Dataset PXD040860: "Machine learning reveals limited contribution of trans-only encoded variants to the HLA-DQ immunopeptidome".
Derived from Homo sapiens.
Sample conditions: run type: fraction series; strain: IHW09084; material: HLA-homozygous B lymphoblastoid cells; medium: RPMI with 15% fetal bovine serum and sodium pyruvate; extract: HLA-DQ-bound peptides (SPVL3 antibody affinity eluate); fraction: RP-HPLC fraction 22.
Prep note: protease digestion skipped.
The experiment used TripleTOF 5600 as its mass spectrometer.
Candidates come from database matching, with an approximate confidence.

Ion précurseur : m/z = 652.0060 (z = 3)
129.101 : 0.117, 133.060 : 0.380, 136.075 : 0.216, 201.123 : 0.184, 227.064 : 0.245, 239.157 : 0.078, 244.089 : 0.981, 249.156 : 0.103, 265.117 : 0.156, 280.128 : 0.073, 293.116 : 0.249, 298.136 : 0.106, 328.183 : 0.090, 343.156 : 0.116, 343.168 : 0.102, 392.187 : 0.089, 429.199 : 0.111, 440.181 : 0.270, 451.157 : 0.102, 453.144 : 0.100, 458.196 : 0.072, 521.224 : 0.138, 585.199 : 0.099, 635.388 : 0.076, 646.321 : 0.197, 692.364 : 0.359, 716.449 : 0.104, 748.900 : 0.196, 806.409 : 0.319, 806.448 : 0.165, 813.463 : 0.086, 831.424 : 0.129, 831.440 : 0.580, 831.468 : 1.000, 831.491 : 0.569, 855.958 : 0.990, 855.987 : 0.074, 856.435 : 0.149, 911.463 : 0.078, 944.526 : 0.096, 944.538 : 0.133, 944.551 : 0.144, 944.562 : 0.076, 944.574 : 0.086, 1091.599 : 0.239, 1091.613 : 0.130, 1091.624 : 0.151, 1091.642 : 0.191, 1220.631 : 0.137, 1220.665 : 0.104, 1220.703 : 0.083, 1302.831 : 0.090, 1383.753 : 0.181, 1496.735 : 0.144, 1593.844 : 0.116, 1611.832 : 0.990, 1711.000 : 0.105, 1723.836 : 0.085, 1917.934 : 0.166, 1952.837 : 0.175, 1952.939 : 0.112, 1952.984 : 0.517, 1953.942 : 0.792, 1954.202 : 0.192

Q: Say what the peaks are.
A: 136.075 = immonium Y; 227.064 = b(2)-NH3; 244.089 = b(2); 343.156 = b(3); 440.181 = b(4)-H2O; 458.196 = b(4); 521.224 = int. DIYE; 646.321 = precursor-NH3+++; 692.364 = y(11)++; 748.900 = y(12)++; 806.409 = y(13)++; 813.463 = y(7)-H2O; 831.468 = y(7); 855.958 = y(14)++; 911.463 = y(15)-NH3++; 944.551 = y(8); 1091.624 = y(9); 1220.665 = y(10); 1383.753 = y(11); 1593.844 = y(13)-H2O; 1611.832 = y(13)

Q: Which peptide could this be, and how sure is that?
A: DQVDIYEFLPSKRKTD
Est. probability: 0.99
Lower-ranked matches: none in contention

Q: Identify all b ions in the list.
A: b2, b3 and b4.